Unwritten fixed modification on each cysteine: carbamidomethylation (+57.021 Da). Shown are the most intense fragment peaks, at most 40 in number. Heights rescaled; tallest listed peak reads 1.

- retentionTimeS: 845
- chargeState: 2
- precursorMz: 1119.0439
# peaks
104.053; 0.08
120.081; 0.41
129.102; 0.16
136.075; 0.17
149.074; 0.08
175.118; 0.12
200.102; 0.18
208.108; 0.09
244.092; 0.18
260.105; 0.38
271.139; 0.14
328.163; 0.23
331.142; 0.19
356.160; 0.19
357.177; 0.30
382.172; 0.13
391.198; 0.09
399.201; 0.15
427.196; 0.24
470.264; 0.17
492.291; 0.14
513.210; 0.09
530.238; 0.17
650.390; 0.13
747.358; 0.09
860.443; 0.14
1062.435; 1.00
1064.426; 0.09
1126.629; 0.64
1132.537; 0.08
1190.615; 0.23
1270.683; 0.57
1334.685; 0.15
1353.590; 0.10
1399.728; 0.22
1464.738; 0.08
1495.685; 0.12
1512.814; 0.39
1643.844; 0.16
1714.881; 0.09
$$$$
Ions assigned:
Imm-M: 104.053
Imm-F: 120.081
y(1): 175.118
b(2): 260.105
int. AQA: 271.139
int. QAQ: 328.163
b(3): 331.142
y(4): 492.291
b(5)-NH3: 513.210
b(5): 530.238
y(10)-CH4SO: 1126.629
y(12)-CH4SO: 1270.683
y(12): 1334.685
y(13)-CH4SO: 1399.728
y(14)-CH4SO: 1512.814
y(15)-CH4SO: 1643.844
y(16)-CH4SO: 1714.881
Proposed sequence: MQAQAMLEGSPQLNM(ox)VGLFR
Estimated probability: 90%
Lower-ranked matches: -
Modified residues: oxidation on M15
Calculated mass: 2236.0803 Da
Error: -3.1 ppm
Intensity explained: 50%
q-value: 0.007
Precursor neutral mass: 2236.073 Da

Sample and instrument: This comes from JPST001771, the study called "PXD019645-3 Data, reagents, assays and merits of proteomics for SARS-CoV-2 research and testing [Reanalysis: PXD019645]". The sample: material: cells. Digest: trypsin. Measurements were performed with Orbitrap Fusion Lumos as the instrument.